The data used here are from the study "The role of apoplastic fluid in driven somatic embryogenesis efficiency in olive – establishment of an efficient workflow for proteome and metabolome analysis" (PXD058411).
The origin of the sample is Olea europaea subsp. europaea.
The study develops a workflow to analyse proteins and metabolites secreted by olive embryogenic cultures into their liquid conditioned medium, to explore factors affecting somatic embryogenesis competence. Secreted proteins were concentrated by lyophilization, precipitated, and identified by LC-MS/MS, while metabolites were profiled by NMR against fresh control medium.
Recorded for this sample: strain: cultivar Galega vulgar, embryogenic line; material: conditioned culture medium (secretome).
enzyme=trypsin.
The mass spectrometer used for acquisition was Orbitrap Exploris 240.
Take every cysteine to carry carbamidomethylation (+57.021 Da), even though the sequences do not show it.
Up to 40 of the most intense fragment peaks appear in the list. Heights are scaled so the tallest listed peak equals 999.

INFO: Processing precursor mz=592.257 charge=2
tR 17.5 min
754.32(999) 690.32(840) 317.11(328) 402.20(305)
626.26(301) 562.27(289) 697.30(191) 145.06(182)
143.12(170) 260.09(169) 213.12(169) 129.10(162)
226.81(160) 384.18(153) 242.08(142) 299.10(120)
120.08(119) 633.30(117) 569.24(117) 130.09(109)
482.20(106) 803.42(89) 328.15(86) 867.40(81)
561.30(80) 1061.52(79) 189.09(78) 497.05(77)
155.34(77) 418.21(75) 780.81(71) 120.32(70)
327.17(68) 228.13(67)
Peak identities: y8 (754.32), y8-64 (690.32), b4 (317.11), y6 (626.26), y6-64 (562.27), y7 (697.30), b2 (145.06), b3 (260.09), y1-18 (129.10), b3-18 (242.08), b4-18 (299.10), y7-64 (633.30), y5 (569.24), y1-17 (130.09), y9 (867.40), y4-64 (418.21), int. GIG (228.13)
Peptide: GSDGIGAGSGMM[+15.9949]K - toss-up; alternatively GSDGIGAGSGM[+15.9949]MK - toss-up
The site of the modification is ambiguous.
Observed mass: 1182.499 Da